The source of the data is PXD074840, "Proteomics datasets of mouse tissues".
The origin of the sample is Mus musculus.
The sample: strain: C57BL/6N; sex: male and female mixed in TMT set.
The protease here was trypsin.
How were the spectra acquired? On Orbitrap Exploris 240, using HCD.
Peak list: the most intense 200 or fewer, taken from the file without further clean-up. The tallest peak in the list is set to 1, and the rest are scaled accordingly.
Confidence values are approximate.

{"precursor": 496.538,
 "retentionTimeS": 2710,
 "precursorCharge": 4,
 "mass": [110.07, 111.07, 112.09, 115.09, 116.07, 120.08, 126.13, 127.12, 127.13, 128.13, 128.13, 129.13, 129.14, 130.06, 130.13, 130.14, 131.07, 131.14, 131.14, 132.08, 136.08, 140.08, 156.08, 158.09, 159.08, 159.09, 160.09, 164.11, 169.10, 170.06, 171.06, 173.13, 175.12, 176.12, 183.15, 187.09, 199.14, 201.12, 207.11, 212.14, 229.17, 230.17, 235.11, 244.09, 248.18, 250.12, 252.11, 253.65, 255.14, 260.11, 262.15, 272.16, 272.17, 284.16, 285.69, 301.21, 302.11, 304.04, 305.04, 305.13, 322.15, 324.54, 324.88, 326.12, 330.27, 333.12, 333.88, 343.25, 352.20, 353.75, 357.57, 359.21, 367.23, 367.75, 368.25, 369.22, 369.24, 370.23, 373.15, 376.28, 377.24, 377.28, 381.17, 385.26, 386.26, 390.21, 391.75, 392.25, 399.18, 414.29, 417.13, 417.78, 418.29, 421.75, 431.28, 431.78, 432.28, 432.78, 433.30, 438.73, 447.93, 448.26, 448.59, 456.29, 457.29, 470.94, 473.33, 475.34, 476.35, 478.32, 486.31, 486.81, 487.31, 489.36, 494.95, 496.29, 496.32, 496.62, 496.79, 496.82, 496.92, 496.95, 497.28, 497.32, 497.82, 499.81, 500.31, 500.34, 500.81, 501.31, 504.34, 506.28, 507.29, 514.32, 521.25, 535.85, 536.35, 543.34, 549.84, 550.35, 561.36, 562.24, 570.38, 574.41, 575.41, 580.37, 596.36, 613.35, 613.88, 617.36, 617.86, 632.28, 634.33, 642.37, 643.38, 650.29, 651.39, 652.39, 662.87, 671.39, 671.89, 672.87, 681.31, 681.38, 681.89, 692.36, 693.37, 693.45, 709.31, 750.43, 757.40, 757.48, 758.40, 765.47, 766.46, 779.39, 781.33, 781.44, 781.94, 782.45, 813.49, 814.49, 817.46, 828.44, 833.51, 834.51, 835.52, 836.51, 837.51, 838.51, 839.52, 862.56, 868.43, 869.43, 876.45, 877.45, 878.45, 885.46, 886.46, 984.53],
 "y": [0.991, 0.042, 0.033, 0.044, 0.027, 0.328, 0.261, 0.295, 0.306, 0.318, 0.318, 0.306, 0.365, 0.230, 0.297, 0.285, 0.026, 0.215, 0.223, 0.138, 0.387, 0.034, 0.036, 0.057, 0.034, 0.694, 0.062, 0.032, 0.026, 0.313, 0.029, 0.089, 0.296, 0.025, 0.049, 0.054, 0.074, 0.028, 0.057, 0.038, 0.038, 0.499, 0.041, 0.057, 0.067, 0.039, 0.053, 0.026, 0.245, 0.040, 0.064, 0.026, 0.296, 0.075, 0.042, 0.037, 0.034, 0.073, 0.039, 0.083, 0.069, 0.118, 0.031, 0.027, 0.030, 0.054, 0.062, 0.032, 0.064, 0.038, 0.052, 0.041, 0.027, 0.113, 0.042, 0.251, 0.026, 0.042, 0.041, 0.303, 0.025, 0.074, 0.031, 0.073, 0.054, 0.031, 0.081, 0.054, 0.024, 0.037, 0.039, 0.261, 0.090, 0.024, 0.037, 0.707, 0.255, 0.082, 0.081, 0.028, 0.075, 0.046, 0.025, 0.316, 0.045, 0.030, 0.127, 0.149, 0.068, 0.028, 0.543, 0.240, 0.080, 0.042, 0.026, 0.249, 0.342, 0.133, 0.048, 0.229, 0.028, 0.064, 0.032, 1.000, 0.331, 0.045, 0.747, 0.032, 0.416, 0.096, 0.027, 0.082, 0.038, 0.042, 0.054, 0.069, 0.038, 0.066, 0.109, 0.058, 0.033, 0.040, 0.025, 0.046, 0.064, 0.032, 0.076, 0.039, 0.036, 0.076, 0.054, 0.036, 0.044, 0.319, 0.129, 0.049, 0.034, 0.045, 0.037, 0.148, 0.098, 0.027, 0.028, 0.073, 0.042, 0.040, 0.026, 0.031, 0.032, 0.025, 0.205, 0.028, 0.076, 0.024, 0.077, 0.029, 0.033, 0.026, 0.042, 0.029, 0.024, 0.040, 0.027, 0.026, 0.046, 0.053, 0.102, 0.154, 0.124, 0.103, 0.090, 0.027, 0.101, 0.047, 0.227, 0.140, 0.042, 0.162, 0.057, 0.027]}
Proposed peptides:
1. [+229.1629]-FK[+229.1629]QHVQDWAIPR - firm, 99%
Mods: a TMT 6/10/11-plex tag on the N-terminus and a TMT 6/10/11-plex tag on K2
Formula: C87[13C]8H145N23[15N]2O21
Bonds covered: 11 of 11
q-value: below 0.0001
Organism: Mus musculus
Observed mass: 1982.123 Da
Assigned peaks:
- 110.07: H immonium
- 111.07: H immonium isotope
- 112.09: R-NH3 immonium
- 120.08: F immonium
- 126.13: reporter ion
- 127.12: reporter ion
- 127.13: reporter ion
- 128.13: reporter ion
- 128.13: reporter ion
- 129.13: reporter ion
- 129.14: reporter ion
- 130.13: reporter ion
- 130.14: reporter ion
- 131.14: reporter ion
- 131.14: reporter ion
- 158.09: y1-NH3
- 159.09: W immonium
- 160.09: W immonium isotope
- 175.12: y1
- 176.12: y1 isotope
- 230.17: cleaved tag
- 244.09: int(QD)
- 255.14: y2-NH3
- 272.17: y2
- 302.11: int(DW)
- 333.88: b4+++
- 367.75: b2++
- 368.25: b2++ isotope
- 373.15: int(DWA)
- 377.24: b1
- 385.26: y3
- 431.78: b3++
- 432.28: b3++ isotope
- 432.78: b3++ 2nd isotope
- 447.93: b7+++
- 448.26: b7+++ isotope
- 448.59: b7+++ 2nd isotope
- 456.29: y4
- 457.29: y4 isotope
- 500.31: b4++
- 500.81: b4++ isotope
- 501.31: b4++ 2nd isotope
- 549.84: b5++
- 550.35: b5++ isotope
- 613.88: b6++
- 642.37: y5
- 643.38: y5 isotope
- 662.87: b7-NH3++
- 671.39: b7++
- 671.89: b7++ isotope
- 757.40: y6
- 758.40: y6 isotope
- 862.56: b3
- 868.43: y7-NH3
- 869.43: y7-NH3 isotope
- 885.46: y7
- 886.46: y7 isotope
- 984.53: y8